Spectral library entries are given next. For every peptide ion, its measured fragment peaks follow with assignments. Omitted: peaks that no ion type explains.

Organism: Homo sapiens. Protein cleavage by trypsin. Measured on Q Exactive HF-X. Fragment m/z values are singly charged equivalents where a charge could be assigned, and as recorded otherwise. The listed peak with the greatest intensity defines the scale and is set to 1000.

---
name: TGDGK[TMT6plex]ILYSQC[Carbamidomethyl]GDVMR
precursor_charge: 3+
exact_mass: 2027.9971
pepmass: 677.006
ions:
  230.171: 1000  # whole tag
  688.385: 836  # b5
  952.400: 677  # y8
  1115.464: 673  # y9
  136.076: 622  # imm. Y
  405.229: 607  # y3
  175.119: 523  # y1
  587.337: 489  # int. GDGK[TMT6plex]
  737.309: 425  # y6
  530.315: 366  # int. DGK[TMT6plex]
  773.474: 364  # a6
  415.288: 351  # int. GK[TMT6plex]
  801.470: 291  # b6
  670.374: 285  # b5-H2O
  577.278: 273  # y5
  159.077: 257  # b2
  1228.547: 235  # y10
  333.087: 227  # int. C[Carbamidomethyl]GD
  528.372: 203  # int. GK[TMT6plex]I
  783.458: 181  # b6-H2O
  660.389: 177  # a5
  848.341: 171  # y7-NH3
  865.368: 168  # y7
  274.104: 150  # b3
  249.161: 126  # int. LY-CO
  289.134: 115  # y2-NH3
  306.160: 113  # y2
  216.099: 107  # int. SQ
  199.181: 103  # int. IL-CO
  101.071: 100  # imm. Q
  886.558: 91  # a7
  914.556: 89  # b7
  158.093: 87  # y1-NH3
  643.400: 80  # int. DGK[TMT6plex]I
  173.056: 79  # int. GD
  847.358: 74  # y7-H2O
  227.176: 69  # int. IL
  256.093: 66  # b3-H2O
  387.293: 65  # int. GK[TMT6plex]-CO
  432.156: 62  # int. C[Carbamidomethyl]GDV
  641.456: 58  # int. GK[TMT6plex]IL
  520.256: 53  # y4
  1097.449: 53  # y9-H2O
  133.043: 53  # imm. C(cam)
  277.155: 48  # int. LY
  935.377: 48  # y8-NH3
  230.078: 47  # int. GDG
  141.066: 46  # b2-H2O
  112.087: 44  # imm. R-NH3
  720.282: 40  # y6-NH3
  388.202: 39  # y3-NH3
  104.053: 38  # imm. M
  331.126: 36  # b4
  471.350: 32  # int. K[TMT6plex]I
Est. probability: 99%

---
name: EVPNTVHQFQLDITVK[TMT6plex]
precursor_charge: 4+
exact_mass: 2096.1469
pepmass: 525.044
ions:
  376.277: 1000  # y1
  201.124: 588  # a2
  475.346: 509  # y2
  576.394: 358  # y3
  230.171: 285  # whole tag
  677.339: 192  # int. PNTVHQ
  110.072: 172  # imm. H
  1180.578: 164  # b10
  120.081: 125  # imm. F
  212.104: 105  # int. PN
  549.280: 93  # int. PNTVH
  101.071: 92  # imm. Q
  229.119: 89  # b2
  266.126: 89  # int. HQ
  313.152: 89  # int. PNT
  102.055: 63  # a1
  1163.554: 58  # b10-NH3
  689.479: 52  # y4
  211.108: 46  # b2-H2O
  295.141: 40  # int. PNT-H2O
  541.255: 39  # int. HQFQ
  197.129: 34  # int. VP
  804.504: 30  # y5
  184.109: 28  # int. PN-CO
  412.220: 27  # int. VPNT
  330.166: 26  # int. DIT
  357.178: 25  # int. QLD
  215.140: 24  # int. IT
  359.251: 22  # y1-NH3
  365.194: 19  # int. VHQ
  312.156: 19  # int. DIT-H2O
  237.136: 19  # int. VH
  338.183: 18  # int. TVH
  452.227: 18  # int. NTVH
  238.176: 17  # y2^2+
  466.242: 16  # int. TVHQ
  558.383: 15  # y3-H2O
Est. probability: 99%

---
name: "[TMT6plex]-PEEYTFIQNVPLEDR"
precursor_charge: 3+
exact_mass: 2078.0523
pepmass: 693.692
ions:
  230.171: 1000  # whole tag
  120.081: 792  # imm. F
  629.328: 662  # y5
  175.120: 437  # y1
  849.423: 405  # b5
  831.412: 387  # b5-H2O
  136.076: 325  # imm. Y
  585.311: 294  # b3
  996.492: 286  # b6
  748.375: 235  # b4
  183.150: 204  # int. PL-CO
  290.147: 199  # y2
  211.145: 138  # int. PL
  101.071: 134  # imm. Q
  842.439: 131  # y7
  968.497: 113  # a6
  102.055: 113  # imm. E
  243.110: 95  # int. QN
  978.481: 95  # b6-H2O
  970.499: 82  # y8
  953.473: 81  # y8-NH3
  612.301: 79  # y5-NH3
  242.151: 74  # int. IQ
  340.187: 72  # int. PLE
  728.397: 71  # y6
  1109.576: 68  # b7
  532.274: 67  # y4
  169.134: 65  # int. VP-CO
  158.093: 62  # y1-NH3
  821.427: 61  # a5
  720.380: 52  # a4
  419.190: 49  # y3
  557.316: 46  # a3
  455.215: 45  # int. PLED
  197.129: 42  # int. VP
  273.120: 38  # y2-NH3
  112.087: 31  # imm. R-NH3
  215.140: 31  # int. LE-CO
  243.135: 30  # int. LE
Est. probability: 99%